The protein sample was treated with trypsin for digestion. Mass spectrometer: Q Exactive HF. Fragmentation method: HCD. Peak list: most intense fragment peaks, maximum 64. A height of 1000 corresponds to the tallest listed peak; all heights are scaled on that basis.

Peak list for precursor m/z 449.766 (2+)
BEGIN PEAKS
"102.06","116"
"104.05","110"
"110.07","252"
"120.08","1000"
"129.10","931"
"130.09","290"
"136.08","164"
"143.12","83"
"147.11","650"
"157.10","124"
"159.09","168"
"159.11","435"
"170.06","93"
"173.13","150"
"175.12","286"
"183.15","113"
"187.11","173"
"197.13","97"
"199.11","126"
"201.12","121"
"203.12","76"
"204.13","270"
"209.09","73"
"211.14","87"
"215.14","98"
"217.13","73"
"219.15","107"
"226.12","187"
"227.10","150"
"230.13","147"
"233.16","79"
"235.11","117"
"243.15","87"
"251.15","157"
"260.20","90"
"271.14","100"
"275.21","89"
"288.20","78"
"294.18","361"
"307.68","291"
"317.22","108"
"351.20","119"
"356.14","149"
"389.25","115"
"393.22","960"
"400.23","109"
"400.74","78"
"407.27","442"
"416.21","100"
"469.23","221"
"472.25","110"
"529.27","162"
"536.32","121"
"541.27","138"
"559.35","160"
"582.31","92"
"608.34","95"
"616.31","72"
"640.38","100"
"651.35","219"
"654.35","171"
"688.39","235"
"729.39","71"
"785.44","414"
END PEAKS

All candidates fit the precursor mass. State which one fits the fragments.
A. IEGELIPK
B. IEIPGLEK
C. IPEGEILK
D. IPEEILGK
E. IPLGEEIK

Choice D (IPEEILGK). Matches (b and y ions) = 3 for A, 3 for B, 7 for C, 10 for D and 6 for E.

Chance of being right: 0.99
Peak identities: 147.11 -> y1; 204.13 -> y2; 317.22 -> y3; 559.35 -> y5; 688.39 -> y6; 785.44 -> y7; 393.22 -> y7++; 211.14 -> b2; 469.23 -> b4; 582.31 -> b5; 129.10 -> y1-H2O; 130.09 -> y1-NH3; 187.11 -> y2-NH3; 183.15 -> a2; 356.14 -> PEE internal; 102.06 -> immonium E